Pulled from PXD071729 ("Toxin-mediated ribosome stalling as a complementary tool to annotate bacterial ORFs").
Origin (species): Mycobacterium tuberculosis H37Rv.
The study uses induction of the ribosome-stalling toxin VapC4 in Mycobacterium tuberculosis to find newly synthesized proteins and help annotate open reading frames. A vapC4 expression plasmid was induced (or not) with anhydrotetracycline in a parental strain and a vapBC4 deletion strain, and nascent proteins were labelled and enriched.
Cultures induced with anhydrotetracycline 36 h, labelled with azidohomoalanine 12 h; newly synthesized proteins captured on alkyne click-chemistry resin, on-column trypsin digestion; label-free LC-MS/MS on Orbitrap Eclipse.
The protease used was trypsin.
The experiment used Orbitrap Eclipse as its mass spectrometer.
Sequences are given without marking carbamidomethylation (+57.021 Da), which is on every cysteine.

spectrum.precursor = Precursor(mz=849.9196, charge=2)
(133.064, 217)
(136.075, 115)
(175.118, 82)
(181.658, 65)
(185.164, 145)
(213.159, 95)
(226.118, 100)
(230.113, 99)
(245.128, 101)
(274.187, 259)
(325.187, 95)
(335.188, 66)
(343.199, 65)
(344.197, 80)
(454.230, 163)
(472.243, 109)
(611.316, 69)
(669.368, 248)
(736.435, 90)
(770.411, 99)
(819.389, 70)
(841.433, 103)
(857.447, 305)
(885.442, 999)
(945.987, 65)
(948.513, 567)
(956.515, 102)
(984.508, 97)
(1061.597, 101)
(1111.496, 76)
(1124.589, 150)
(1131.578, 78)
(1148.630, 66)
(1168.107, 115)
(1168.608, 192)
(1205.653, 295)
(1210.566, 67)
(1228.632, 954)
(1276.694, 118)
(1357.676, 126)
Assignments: y1 +R (175.118), y6 (736.435), y8 +PD (948.513), y9 +L (1061.597), y10 +S (1148.630), y11 +G (1205.653), y12 +A (1276.694), imm Y (136.075)
Assignment: GSDYAGSLPDAITIYR, 90%
PTMs: none | Molecular formula: C75H115N19O26 | Theoretical neutral mass: 1697.8261 Da | Error: -0.8 ppm | Explained intensity: 20% | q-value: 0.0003 | Protein: Uncharacterized protein (Rv3836, P96242) | Location: 59-74 | Species: Mycobacterium tuberculosis | Observed mass: 1697.825 Da
Likely co-fragmented peptide: QTLEPFVPGGGDLDVR (2+), giving b2 (230.113), y2 (274.187), b3 (343.199), b4 (472.243), y9 (885.442), y10 (984.508), y11 (1131.578), y12 (1228.632), y13 (1357.676)